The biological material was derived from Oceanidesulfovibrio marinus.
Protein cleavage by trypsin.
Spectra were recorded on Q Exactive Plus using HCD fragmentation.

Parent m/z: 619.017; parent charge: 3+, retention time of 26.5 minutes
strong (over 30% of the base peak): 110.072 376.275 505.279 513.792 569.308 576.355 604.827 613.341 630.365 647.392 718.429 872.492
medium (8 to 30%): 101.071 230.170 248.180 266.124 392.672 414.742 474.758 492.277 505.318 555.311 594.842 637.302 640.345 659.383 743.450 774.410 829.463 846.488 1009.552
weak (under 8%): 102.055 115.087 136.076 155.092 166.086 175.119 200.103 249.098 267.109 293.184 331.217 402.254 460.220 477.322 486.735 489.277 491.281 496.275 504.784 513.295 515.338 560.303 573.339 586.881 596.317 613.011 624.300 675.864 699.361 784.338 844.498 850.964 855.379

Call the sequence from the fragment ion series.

Precursor at m/z 619.017 and 3+, hence neutral mass 1854.029 Da.

y ions: C-terminus first, starting mass water plus a proton (19.018):
y1 376.275: +357.257 = K(+229.16)
y2 505.318: +129.043 = E
y3 576.355: +71.037 = A
y4 647.392: +71.037 = A
y5 718.429: +71.037 = A
y6 846.488: +128.059 = Q
Last y ion to whole peptide (MH+): 1008.55 = a gap (residues unknown)

Reading from the N-terminal end, the b series starts at a proton (1.007):
b1 331.217: +330.210 = T with the terminal +229.16
b2 402.254: +71.037 = A
b3 515.338: +113.084 = L/I
b4 630.365: +115.027 = D
b5 743.450: +113.085 = L/I
b6 872.492: +129.042 = E
b7 1009.552: +137.060 = H

Peptide matched to the spectrum: [TMT6plex]-TAIDLEHQAAAEK[TMT6plex], computed mass 1854.025 Da. Caveat: nothing in these steps tells L from I.

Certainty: 99%
Ion assignments:
101.071 immonium Q
102.055 immonium E
110.072 immonium H
200.103 int(QA)
230.170 whole tag
249.098 int(EH-H2O)
266.124 int(HQ)
267.109 int(EH)
331.217 b1
376.275 y1
402.254 b2
414.742 y6-H2O(2+)
492.277 y7(2+)
496.275 b7-H2O(2+)
505.279 b7(2+)
505.318 y2
515.338 b3
560.303 b8-H2O(2+)
569.308 b8(2+)
576.355 y3
596.317 b9-NH3(2+)
604.827 b9(2+)
613.011 prec-H2O(3+)
613.341 y9(2+)
630.365 b4
640.345 b10(2+)
647.392 y4
675.864 b11(2+)
718.429 y5
743.450 b5
829.463 y6-NH3
844.498 a6
846.488 y6
872.492 b6
1009.552 b7